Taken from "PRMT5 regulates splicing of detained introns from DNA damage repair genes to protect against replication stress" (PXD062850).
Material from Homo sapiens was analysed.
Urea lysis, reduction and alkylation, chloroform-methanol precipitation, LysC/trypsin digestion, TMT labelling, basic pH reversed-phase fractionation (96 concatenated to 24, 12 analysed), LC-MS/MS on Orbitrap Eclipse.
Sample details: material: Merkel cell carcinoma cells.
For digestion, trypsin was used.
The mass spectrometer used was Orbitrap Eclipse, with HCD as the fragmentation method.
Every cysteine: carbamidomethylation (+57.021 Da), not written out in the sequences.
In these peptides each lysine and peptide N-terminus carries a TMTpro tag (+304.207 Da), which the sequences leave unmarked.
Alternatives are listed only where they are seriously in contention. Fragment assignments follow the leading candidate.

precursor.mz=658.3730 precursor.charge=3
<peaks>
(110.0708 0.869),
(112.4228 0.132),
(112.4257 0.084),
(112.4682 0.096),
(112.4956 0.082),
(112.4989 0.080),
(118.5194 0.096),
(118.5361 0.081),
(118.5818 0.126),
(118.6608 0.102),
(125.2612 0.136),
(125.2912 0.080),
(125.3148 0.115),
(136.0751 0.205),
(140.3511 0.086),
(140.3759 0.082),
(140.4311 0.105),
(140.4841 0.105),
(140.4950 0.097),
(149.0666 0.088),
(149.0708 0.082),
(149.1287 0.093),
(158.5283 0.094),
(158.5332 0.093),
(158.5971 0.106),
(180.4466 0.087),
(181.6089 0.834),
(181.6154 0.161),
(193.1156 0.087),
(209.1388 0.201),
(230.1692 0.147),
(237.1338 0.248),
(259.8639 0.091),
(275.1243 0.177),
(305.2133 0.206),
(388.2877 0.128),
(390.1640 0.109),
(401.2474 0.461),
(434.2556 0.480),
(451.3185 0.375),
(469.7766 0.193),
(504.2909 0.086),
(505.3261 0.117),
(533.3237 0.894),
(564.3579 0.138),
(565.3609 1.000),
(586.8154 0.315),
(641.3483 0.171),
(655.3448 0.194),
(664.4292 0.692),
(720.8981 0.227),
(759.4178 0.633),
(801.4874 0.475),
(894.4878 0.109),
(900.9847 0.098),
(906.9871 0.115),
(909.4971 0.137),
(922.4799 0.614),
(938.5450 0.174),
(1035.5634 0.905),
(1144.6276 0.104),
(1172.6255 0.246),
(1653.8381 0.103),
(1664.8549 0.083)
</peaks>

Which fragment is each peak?
451.3185: y1 +K
565.3609: y2 +N
664.4292: y3 +V
801.4874: y4 +H
401.2474: y4^2
938.5450: y5 +H
469.7766: y5^2
720.8981: y9^2
434.2556: b1 +E
533.3237: b2 +V
759.4178: b4 +PE
922.4799: b5 +Y
1035.5634: b6 +L
1172.6255: b7 +H
586.8154: b7^2
655.3448: b8^2 +H
505.3261: a2
894.4878: a5
1144.6276: a7
209.1388: int(HV-28)
237.1338: int(HV)
275.1243: int(HH)
390.1640: int(PEY)
110.0708: immonium H
136.0751: immonium Y
305.2133: whole tag

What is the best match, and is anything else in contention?
EVPEYLHHVNK (firm)